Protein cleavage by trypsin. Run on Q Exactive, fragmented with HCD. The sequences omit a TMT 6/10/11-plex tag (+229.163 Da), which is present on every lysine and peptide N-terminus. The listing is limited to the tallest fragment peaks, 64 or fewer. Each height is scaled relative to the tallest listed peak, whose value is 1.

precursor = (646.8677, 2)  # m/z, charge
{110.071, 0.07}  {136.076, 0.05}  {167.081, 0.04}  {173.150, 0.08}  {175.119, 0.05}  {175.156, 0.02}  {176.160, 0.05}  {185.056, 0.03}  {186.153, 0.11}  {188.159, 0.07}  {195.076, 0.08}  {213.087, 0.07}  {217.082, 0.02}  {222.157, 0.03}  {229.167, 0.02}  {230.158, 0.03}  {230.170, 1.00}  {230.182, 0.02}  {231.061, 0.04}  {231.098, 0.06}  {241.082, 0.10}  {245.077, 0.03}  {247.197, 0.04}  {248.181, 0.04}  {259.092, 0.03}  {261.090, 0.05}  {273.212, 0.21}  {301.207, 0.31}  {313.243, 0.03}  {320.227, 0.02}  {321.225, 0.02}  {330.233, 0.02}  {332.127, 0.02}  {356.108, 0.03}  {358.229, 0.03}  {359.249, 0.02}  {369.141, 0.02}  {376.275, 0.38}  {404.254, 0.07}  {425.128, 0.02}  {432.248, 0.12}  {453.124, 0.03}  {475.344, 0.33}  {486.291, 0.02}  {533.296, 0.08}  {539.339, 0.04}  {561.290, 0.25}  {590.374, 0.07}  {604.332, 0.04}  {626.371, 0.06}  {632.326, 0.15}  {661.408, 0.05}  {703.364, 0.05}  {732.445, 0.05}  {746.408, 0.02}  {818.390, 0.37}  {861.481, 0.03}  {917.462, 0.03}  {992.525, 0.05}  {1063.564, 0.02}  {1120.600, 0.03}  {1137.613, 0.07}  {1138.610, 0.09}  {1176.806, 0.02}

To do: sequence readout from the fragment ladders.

The neutral mass calculated from the precursor m/z 646.8677 and charge 2+ is 1291.721 Da.

y ions in order from the C-terminus, measured from water plus a proton (19.018):
y1 376.275: +357.257 = K(+229.16)
y2 475.344: +99.069 = V
y3 590.374: +115.030 = D
y4 661.408: +71.034 = A
y5 732.445: +71.037 = A
y6 861.481: +129.036 = E
y7 992.525: +131.044 = M
Spacing between the final y ion and MH+: 300.20 = A with the terminal +229.16

b series, read from the N-terminus, beginning at a proton (1.007):
b1 301.207: +300.200 = A with the terminal +229.16
b2 432.248: +131.041 = M
b3 561.290: +129.042 = E
b4 632.326: +71.036 = A
b5 703.364: +71.038 = A
b6 818.390: +115.026 = D
b7 917.462: +99.072 = V
Whole peptide (MH+, less water) minus the last b ion: 357.26 = K(+229.16)

The peptide that matches is AMEAADVK, with a calculated mass of 1291.721 Da.

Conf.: very high
Annotation: 230.170 is whole tag, 376.275 is y(1), 818.390 is b(6), 475.344 is y(2), 301.207 is b(1), 561.290 is b(3), 273.212 is a(1), 632.326 is b(4), 432.248 is b(2), 533.296 is a(3), 590.374 is y(3), 404.254 is a(2), 661.408 is y(4), 703.364 is b(5), 732.445 is y(5), 992.525 is y(7), 261.090 is internal-ME, 604.332 is a(4), 917.462 is b(7), 861.481 is y(6), 332.127 is internal-MEA, 359.249 is y(1)-NH3